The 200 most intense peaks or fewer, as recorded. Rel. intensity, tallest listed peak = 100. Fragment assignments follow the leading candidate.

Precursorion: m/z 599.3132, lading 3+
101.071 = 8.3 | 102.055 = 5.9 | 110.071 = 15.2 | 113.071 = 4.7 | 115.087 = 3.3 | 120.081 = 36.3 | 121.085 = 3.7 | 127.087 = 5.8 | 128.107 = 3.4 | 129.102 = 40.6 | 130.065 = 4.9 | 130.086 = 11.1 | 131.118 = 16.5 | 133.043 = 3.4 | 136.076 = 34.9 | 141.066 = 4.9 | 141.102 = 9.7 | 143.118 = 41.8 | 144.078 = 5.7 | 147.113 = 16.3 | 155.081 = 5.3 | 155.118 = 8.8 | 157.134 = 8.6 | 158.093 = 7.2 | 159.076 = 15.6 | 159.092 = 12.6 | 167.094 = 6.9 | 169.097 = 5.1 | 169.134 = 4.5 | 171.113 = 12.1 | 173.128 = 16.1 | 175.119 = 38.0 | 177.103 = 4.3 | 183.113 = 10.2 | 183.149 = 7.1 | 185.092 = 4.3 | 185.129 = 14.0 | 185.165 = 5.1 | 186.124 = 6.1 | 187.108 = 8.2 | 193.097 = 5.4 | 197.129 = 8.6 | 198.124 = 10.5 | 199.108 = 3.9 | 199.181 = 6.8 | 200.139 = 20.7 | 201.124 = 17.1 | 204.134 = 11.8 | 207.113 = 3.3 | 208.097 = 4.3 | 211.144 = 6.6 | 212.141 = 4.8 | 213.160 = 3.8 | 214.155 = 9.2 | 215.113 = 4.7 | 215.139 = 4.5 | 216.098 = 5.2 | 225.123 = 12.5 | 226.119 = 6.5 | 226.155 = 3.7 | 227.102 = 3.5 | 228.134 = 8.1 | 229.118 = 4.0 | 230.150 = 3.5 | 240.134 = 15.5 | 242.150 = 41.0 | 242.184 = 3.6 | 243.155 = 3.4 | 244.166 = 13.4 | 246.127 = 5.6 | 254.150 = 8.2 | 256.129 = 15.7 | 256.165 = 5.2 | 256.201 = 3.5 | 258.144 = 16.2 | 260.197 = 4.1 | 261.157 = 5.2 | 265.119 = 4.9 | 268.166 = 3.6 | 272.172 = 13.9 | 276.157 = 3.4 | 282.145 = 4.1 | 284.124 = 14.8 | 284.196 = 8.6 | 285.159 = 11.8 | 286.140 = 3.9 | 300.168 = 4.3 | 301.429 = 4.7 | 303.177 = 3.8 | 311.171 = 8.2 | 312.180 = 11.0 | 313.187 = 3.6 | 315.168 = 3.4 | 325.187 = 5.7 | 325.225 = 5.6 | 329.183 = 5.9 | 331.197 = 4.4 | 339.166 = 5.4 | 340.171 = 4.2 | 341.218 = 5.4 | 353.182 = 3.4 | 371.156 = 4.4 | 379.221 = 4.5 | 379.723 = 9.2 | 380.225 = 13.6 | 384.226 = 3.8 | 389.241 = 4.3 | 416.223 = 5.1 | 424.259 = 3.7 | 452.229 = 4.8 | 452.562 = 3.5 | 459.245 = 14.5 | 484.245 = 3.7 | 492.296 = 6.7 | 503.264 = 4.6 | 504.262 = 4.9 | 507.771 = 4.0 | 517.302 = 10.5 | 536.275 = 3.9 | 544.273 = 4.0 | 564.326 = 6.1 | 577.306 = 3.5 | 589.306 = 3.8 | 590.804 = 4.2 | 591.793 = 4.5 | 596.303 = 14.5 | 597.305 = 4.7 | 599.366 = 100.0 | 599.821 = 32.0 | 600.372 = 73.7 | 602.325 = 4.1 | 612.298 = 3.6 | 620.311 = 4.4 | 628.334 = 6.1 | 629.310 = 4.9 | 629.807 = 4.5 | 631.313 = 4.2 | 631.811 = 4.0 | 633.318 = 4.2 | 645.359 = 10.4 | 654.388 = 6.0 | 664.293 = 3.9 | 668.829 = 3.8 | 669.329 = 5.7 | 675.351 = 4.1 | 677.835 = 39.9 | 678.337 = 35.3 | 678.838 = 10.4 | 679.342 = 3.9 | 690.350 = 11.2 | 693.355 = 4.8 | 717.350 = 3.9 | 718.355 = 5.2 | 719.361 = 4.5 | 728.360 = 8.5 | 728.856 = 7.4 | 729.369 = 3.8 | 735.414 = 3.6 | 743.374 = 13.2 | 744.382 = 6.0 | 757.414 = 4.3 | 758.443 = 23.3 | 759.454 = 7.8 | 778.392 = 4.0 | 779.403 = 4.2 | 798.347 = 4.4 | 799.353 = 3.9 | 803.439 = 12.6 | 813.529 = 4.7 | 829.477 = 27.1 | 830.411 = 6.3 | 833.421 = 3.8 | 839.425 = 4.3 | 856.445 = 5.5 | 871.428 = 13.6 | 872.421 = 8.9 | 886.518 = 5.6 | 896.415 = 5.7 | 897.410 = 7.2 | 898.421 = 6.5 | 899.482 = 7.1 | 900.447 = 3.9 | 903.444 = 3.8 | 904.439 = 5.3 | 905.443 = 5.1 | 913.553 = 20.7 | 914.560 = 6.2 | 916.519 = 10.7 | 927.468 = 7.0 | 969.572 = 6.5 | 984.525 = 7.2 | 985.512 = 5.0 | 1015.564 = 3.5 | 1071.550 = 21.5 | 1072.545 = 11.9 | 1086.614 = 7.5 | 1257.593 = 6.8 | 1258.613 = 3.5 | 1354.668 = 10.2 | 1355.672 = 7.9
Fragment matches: 175.12 [y1]; 312.18 [y2]; 459.25 [y3]; 596.30 [y4]; 743.37 [y5]; 871.43 [y6]; 984.53 [y7]; 1071.55 [y8]; 536.28 [y8++]; 629.31 [y9++]; 1354.67 [y10]; 677.84 [y10++]; 728.36 [y11++]; 242.15 [b2]; 341.22 [b3]; 158.09 [y1-NH3]; 484.25 [y7-NH3++]; 620.31 [y9-H2O++]; 668.83 [y10-H2O++]; 669.33 [y10-NH3++]; 225.12 [b2-NH3]; 424.26 [b4-H2O]; 214.16 [a2]; 311.17 [int. QVT-H2O]; 329.18 [int. QVT]; 371.16 [int. PE(cam)S]; 612.30 [int. PE(cam)SLQ]; 101.07 [imm. Q]; 110.07 [imm. H]; 120.08 [imm. F]; 121.09 [imm. F isotope]; 243.16 [b2 isotope]; 597.31 [y4 isotope]; 629.81 [y9++ isotope]; 678.34 [y10++ isotope]; 678.84 [y10++ 2nd isotope]; 679.34 [y10++ 3rd isotope]; 728.86 [y11++ isotope]; 744.38 [y5 isotope]; 1072.55 [y8 isotope]; 1355.67 [y10 isotope]
First choice: IQVTPE(cam)SLQFHFHR - 75%
Neutral mass: 1794.918 Da

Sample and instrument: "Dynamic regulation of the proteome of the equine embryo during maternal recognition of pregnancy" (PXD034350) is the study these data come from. The analysed material came from Equus caballus. Embryo samples concentrated on 10K Amicon filters, short SDS-PAGE, in-gel reduction, alkylation, LysC and trypsin digestion; nano-LC on a 50 cm C18 EasySpray column coupled to a Q Exactive HF-X, data-dependent acquisition, MaxQuant analysis. The sample: material: embryo (conceptus). Peptides were produced with trypsin as the protease. For these spectra the fragmentation method was HCD.